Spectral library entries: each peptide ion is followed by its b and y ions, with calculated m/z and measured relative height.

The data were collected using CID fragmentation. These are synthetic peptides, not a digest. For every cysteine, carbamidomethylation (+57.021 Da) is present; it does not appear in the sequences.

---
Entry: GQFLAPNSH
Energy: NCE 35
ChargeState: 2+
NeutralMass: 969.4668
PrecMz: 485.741
mz_values: [156.077, 186.087, 243.109, 263.124, 319.666, 333.156, 357.152, 393.201, 446.240, 454.204, 457.230, 517.277, 525.242, 614.330, 638.326, 728.373, 785.394, 815.405]
intensity_values: [229, 235, 34, 5, 16, 294, 100, 165, 492, 1000, 313, 586, 627, 34, 478, 19, 589, 136]
assignment: ["y1", "b2", "y2", "y5++", "y6++", "b3", "y3", "y7++", "b4", "y4", "y8++", "b5", "y5", "b6", "y6", "b7", "y7", "b8"]

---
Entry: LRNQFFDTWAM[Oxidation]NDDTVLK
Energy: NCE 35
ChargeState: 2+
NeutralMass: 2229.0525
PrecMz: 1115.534
mz_values: [359.265, 384.235, 460.313, 511.745, 512.294, 575.340, 640.315, 659.362, 690.367, 712.822, 713.832, 770.854, 786.356, 804.410, 806.431, 828.367, 859.890, 885.881, 921.458, 936.404, 951.445, 980.941, 985.939, 1022.482, 1022.505, 1042.481, 1208.562, 1208.585, 1279.622, 1309.609, 1424.636, 1426.657, 1540.700, 1571.705, 1655.727, 1718.773, 1770.754, 1846.832, 1871.802, 1960.875, 1970.870]
intensity_values: [21, 13, 149, 7, 20, 198, 10, 60, 24, 2, 10, 12, 23, 65, 101, 15, 12, 39, 1000, 93, 91, 16, 42, 203, 203, 96, 234, 234, 167, 516, 48, 83, 32, 30, 213, 15, 222, 1, 39, 15, 76]
assignment: ["y3", "b3", "y4", "y9++", "b4", "y5", "b10++", "b5", "y6", "y12++", "b11++", "b12++", "y13++", "y7", "b6", "b13++", "y14++", "b14++", "b7", "b15++", "y8", "y16++", "b16++", "y9", "b8", "b17++", "y10", "b9", "b10", "y11", "y12", "b11", "b12", "y13", "b13", "y14", "b14", "y15", "b15", "y16", "b16"]

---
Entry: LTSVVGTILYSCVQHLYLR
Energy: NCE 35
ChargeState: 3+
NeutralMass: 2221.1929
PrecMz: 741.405
mz_values: [215.139, 226.137, 288.203, 302.171, 351.208, 401.239, 415.238, 451.266, 500.308, 544.787, 557.329, 564.350, 588.303, 658.377, 669.835, 701.409, 726.377, 771.461, 782.919, 829.468, 829.932, 833.443, 861.953, 884.545, 886.474, 911.488, 928.536, 961.022, 1047.609, 1055.062, 1088.567, 1134.641, 1175.599, 1294.671, 1338.662, 1393.740, 1451.746, 1564.830]
intensity_values: [19, 1, 8, 5, 11, 25, 4, 11, 51, 34, 13, 9, 54, 93, 106, 18, 200, 13, 105, 10, 10, 80, 1000, 13, 8, 782, 7, 160, 11, 123, 5, 4, 6, 1, 4, 1, 1, 1]
assignment: ["b2", "y3++", "y2", "b3", "y5++", "b4", "y6++", "y3", "b5", "y8++", "b6", "y4", "y9++", "b7", "y10++", "y5", "y11++", "b8", "y12++", "y6", "b15++", "y13++", "y14++", "b9", "b16++", "y15++", "y7", "y16++", "b10", "y18++", "y8", "b11", "y9", "b12", "y10", "b13", "y11", "y12"]

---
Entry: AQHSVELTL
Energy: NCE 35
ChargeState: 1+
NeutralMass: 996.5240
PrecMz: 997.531
mz_values: [337.162, 346.234, 424.194, 475.276, 523.262, 574.345, 652.305, 661.377, 765.389, 798.436, 866.437, 926.494]
intensity_values: [34, 1, 47, 2, 132, 3, 344, 7, 1000, 270, 901, 9]
assignment: ["b3", "y3", "b4", "y4", "b5", "y5", "b6", "y6", "b7", "y7", "b8", "y8"]

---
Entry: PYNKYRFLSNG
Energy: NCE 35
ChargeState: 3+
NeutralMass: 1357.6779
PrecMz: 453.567
mz_values: [190.082, 252.134, 261.123, 277.114, 333.666, 347.188, 375.166, 390.198, 411.716, 428.719, 485.251, 492.767, 503.261, 537.267, 541.793, 549.788, 585.309, 631.320, 642.330, 666.325, 693.368, 822.426, 856.431, 969.494, 984.526, 1082.578]
intensity_values: [44, 27, 170, 72, 13, 20, 150, 65, 136, 926, 64, 17, 61, 18, 909, 235, 928, 298, 1000, 7, 20, 36, 10, 1, 1, 2]
assignment: ["y2", "b4++", "b2", "y3", "b5++", "y6++", "b3", "y4", "b6++", "y7++", "b7++", "y8++", "b4", "y5", "b8++", "y9++", "b9++", "y10++", "b10++", "b5", "y6", "b6", "y7", "b7", "y8", "b8"]

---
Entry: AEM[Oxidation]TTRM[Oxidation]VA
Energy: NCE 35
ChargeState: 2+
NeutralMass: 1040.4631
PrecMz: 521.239
mz_values: [189.123, 201.087, 336.159, 348.122, 421.199, 427.181, 449.170, 476.715, 485.720, 492.260, 550.218, 593.308, 694.355, 706.319, 841.391, 853.354]
intensity_values: [17, 40, 74, 27, 150, 226, 11, 1000, 79, 78, 8, 31, 103, 94, 72, 97]
assignment: ["y2", "b2", "y3", "b3", "y7++", "b7++", "b4", "b8++", "y8++", "y4", "b5", "y5", "y6", "b6", "y7", "b7"]

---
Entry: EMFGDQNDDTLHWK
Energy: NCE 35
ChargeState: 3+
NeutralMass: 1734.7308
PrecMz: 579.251
mz_values: [167.100, 261.090, 292.171, 333.192, 342.695, 400.208, 408.159, 457.722, 465.180, 470.251, 514.743, 580.207, 583.335, 636.286, 664.797, 684.383, 702.280, 708.266, 738.331, 795.320, 799.410, 803.851, 822.309, 914.437, 937.336, 1028.480, 1052.363, 1153.410, 1271.565]
intensity_values: [12, 20, 2, 18, 10, 18, 7, 19, 29, 12, 141, 1, 3, 339, 1000, 13, 9, 3, 688, 10, 7, 19, 6, 8, 19, 3, 1, 1, 1]
assignment: ["y2++", "b2", "y4++", "y2", "y5++", "y6++", "b3", "y7++", "b4", "y3", "y8++", "b5", "y4", "y10++", "y11++", "y5", "b12++", "b6", "y12++", "b13++", "y6", "y13++", "b7", "y7", "b8", "y8", "b9", "b10", "y10"]

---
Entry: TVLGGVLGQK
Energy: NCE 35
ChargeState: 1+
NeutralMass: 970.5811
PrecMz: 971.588
mz_values: [275.171, 314.207, 332.193, 371.229, 428.250, 445.277, 527.319, 544.345, 601.367, 640.403, 658.388, 697.424, 771.472, 825.483, 870.541]
intensity_values: [1, 14, 229, 18, 96, 599, 151, 107, 213, 160, 733, 60, 1000, 172, 37]
assignment: ["y2", "b3", "y3", "b4", "b5", "y4", "b6", "y5", "y6", "b7", "y7", "b8", "y8", "b9", "y9"]